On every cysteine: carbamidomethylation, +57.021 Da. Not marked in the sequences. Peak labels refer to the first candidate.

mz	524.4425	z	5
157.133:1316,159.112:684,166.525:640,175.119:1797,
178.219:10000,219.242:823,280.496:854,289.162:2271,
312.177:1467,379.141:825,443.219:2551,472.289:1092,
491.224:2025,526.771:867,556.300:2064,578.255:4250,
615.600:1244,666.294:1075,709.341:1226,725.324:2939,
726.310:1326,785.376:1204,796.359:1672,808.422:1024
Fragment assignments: 175.12 (y(1) +R), 312.18 (y(2) +H), 443.22 (y(3) +M), 556.30 (y(4) +L), 785.38 (y(6) +ND), 725.32 (y(12)-H2O++), 157.13 (a(2))
First choice: ALK(+114.04)GQYNFDHPDAFDNDLMHR [fairly high, 90%]
Mods: a diglycine remnant of ubiquitin on K3
Molecular formula: C114H164N34O36S
Calculated monoisotopic mass: 2617.1768 Da
Precursor error: -0.3 ppm
Matched intensity: 29%
From protein: Uridine-cytidine kinase 1 (UCK1, Q9HA47)
Location: 79-99
Organism: Homo sapiens
Observed mass: 2617.176 Da

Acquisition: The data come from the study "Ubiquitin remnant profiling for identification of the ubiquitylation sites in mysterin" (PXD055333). The analysed material came from Homo sapiens. Recorded for this sample: strain: HEK293T; material: cells; genotype: mysterin RING finger and RZ finger mutant (H4014N/H4509A) overexpression; extract: K-ε-GG ubiquitin remnant peptide enrichment. Digestion was done with trypsin. Spectra were acquired by HCD fragmentation; the instrument was Orbitrap Fusion Lumos.